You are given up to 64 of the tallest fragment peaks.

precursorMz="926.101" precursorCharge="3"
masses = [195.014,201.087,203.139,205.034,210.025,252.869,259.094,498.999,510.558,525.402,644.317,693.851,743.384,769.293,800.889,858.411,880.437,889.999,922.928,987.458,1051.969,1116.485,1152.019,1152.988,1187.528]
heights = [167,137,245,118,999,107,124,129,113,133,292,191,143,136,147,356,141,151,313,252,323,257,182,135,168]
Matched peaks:
y2 203.14
b7 880.44
b10²⁺ 644.32
b11²⁺ 693.85
b12²⁺ 743.38
b13²⁺ 800.89
b14²⁺ 858.41
b15²⁺ 922.93
b16²⁺ 987.46
b17²⁺ 1051.97
b18²⁺ 1116.49
b19²⁺ 1152.02
b20²⁺ 1187.53
EA internal 201.09
EE internal 259.09
Peptide call: FRPEVHNPYFVVDDEEEEAAAEAL
Match confidence: 0.90
PTMs: none
Elemental formula: C124H178N30O43
Monoisotopic mass: 2775.2664 Da
Neutral mass: 2775.281 Da
Cleavage: one end was not made by the enzyme
Order taken from the database: F1-N7, P8-F10, A21-E22, A23-L24

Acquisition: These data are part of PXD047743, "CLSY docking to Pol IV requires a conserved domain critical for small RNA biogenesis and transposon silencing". Sample source (organism): Arabidopsis thaliana. Digestion: trypsin. Instrument | Q Exactive.